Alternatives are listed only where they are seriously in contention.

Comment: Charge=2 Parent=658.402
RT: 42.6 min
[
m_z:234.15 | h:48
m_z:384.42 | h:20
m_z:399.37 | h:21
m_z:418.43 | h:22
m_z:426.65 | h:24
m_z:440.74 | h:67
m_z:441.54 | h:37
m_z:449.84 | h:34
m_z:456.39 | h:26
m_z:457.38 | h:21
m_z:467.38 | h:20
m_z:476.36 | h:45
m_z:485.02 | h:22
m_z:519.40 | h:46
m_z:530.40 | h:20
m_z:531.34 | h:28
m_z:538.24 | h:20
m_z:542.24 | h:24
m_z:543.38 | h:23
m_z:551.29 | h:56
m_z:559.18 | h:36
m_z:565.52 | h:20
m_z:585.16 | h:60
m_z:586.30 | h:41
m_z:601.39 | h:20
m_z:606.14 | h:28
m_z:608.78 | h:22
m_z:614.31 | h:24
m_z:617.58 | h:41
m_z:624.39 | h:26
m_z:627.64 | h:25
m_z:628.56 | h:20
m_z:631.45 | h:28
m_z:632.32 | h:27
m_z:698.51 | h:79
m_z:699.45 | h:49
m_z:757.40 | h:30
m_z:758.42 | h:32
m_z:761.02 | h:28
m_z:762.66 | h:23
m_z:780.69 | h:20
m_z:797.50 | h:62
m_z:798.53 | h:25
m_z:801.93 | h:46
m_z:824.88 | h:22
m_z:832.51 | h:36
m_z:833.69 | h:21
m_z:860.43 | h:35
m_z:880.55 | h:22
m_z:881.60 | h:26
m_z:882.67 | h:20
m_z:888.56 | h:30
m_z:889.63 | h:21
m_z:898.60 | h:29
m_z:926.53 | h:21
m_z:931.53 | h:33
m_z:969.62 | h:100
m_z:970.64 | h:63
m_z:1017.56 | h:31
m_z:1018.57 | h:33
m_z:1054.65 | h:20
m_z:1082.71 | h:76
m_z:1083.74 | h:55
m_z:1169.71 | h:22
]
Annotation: 234.15 y2, 399.37 b7 2+, 418.43 y4, 449.84 b8 2+, 519.40 y5, 601.39 y6-NH3, 698.51 b6, 797.50 b7, 798.53 b7 M+1, 880.55 b8-H2O, 881.60 b8-NH3, 898.60 b8, 931.53 y9, 969.62 b9, 970.64 b9 M+1, 1054.65 a10, 1082.71 b10, 1083.74 b10 M+1, 1169.71 b11
Suggested sequence: RVESLLVTAISK (firm)
Calculated monoisotopic mass: 1314.7871 Da | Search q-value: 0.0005 | From protein: ATP-dependent RNA helicase DHX15 (DHX15, O43143) | Taxon: Homo sapiens | Observed mass: 1314.789 Da | Stretches of unproven order: R1-E3, S4-L6

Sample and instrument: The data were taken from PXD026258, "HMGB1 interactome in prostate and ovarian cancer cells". Sample source (organism): Homo sapiens. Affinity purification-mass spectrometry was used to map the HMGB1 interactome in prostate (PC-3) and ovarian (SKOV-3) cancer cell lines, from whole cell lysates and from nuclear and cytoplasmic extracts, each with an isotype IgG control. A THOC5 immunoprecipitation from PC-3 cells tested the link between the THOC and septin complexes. Conditions of this sample: material: cancer cells. The protein sample was treated with trypsin for digestion. The instrument was LTQ Orbitrap Velos, and the fragmentation method was CID. Fragment masses are of low resolution, good to about 0.5 m/z.